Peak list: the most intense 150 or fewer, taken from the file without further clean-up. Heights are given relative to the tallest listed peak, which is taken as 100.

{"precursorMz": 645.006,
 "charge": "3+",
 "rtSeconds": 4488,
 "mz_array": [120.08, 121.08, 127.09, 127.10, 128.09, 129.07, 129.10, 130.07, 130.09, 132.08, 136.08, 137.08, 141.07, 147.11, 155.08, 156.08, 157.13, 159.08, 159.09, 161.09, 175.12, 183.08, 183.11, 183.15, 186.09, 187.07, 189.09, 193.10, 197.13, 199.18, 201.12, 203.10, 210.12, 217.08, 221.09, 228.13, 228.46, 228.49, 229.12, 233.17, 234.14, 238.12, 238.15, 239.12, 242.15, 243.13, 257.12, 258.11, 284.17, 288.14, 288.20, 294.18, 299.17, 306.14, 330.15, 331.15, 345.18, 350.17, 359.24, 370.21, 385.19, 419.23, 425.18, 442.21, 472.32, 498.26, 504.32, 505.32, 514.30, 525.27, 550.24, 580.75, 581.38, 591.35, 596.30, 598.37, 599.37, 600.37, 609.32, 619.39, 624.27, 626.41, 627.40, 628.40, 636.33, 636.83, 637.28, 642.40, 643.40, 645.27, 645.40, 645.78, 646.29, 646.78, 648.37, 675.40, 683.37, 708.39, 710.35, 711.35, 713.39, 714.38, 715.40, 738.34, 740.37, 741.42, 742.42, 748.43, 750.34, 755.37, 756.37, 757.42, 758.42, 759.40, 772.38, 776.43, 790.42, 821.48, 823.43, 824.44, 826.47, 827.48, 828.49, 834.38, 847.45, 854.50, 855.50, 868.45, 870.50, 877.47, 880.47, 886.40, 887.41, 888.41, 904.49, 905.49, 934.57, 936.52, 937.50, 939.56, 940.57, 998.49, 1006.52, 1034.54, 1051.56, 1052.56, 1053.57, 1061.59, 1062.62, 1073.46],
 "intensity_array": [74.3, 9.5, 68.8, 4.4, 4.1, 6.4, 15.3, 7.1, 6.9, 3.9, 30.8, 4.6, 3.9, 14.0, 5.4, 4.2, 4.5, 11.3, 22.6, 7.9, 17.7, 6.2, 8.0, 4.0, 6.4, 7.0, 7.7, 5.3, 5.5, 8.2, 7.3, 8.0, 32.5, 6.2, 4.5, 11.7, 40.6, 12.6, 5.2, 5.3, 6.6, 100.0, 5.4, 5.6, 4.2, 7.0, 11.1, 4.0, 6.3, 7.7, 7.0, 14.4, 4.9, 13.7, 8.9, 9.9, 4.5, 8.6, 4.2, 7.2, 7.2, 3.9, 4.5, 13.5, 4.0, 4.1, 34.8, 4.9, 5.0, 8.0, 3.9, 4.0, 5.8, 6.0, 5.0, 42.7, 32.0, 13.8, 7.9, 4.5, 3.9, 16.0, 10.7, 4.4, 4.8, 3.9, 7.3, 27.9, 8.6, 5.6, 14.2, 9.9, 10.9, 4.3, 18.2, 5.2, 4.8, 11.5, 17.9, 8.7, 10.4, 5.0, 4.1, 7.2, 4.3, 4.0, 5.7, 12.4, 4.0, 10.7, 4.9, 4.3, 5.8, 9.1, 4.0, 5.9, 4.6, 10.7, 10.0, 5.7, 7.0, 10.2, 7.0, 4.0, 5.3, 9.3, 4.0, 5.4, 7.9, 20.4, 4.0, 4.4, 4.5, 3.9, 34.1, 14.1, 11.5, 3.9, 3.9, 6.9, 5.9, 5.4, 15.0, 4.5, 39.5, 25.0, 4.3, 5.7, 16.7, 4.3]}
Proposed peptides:
#1 QQLQQELELLNAYQSK: 90%
Modifications: none
Monoisotopic mass: 1931.9953 Da
Intensity explained: 12%
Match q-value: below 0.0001
Order not shown by the fragments: Q5-E6, Y13-Q14
Interpreted peaks:
- imm(Y), 136.08
- y(6), 710.35
- y(1)-H2O, 129.10
- y(1), 147.11
- b(2), 257.12
- b(6), 755.37
- y(7), 823.43
- y(6) M+1, 711.35
- y(4), 525.27
- b(3), 370.21
- b(6)-NH3, 738.34
- y(1)-NH3, 130.09
- y(2), 234.14
- y(7) M+1, 824.44
- b(7), 868.45
- y(5), 596.30
- b(6) M+1, 756.37
- imm(Y) M+1, 137.08
- y(3)-NH3, 345.18
- b(4), 498.26
- y(8), 936.52

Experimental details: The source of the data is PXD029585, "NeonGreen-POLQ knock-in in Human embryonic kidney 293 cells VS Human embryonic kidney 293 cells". The sample comes from Homo sapiens. Sample details: strain: HEK-293T; material: nuclear extract; extract: mNeonGreen-Trap immunoprecipitation. The digest was prepared with trypsin. Acquired on Orbitrap Exploris 480 with HCD.